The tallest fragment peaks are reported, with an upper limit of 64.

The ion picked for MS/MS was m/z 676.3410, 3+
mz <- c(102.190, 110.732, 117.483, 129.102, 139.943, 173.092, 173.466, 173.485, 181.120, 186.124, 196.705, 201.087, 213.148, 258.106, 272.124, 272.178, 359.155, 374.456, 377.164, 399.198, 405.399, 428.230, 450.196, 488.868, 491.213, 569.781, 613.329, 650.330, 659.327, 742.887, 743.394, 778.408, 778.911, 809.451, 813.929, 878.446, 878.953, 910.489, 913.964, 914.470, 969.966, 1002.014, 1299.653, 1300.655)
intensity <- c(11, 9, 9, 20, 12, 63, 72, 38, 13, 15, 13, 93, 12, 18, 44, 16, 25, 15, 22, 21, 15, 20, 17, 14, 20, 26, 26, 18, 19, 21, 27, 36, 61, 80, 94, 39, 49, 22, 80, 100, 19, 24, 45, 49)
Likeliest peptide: AEAEAAGKPYETPVTLHDK
Estimated confidence: almost certain, 99%
Calculated monoisotopic mass: 2026.0007 Da; Mass error: +0.2 ppm; Share of listed intensity explained: 71%; Backbone bonds with an ion: 10 of 18; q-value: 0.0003; From protein: arginine--tRNA ligase (msr1, B6JW82); Residues: 241-259; Species: Schizosaccharomyces japonicus; Precursor neutral mass: 2026.001 Da
Annotated peaks: y3 +HDK 399.20; y5 +TL 613.33; y7 +PV 809.45; y8 +T 910.49; y11 +PYE 1299.65; y11++ 650.33; y13++ +GK 742.89; y14++ +A 778.41; y15++ +A 813.93; y16++ +E 878.45; y17++ +A 913.96; b2 +AE 201.09; b3 +A 272.12; y1-H2O 129.10; y18-NH3++ 969.97; a2 173.09; internal-GK 186.12; internal-PYET 491.21; y13++ M+1 743.39; y14++ M+1 778.91; y16++ M+1 878.95; y17++ M+1 914.47; y11 M+1 1300.66

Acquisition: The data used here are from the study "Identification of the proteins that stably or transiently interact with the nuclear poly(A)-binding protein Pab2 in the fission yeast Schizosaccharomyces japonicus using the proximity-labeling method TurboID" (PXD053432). Sample species: Schizosaccharomyces japonicus. Conditions of this sample: material: vegetative cells; genotype: Pab2-TurboID fusion; treatment: bait: Pab2-TurboID proximity labeling; extract: streptavidin enrichment of biotinylated proteins. Digestion: trypsin. Mass spectrometer: Orbitrap Fusion. Fragmentation method: HCD.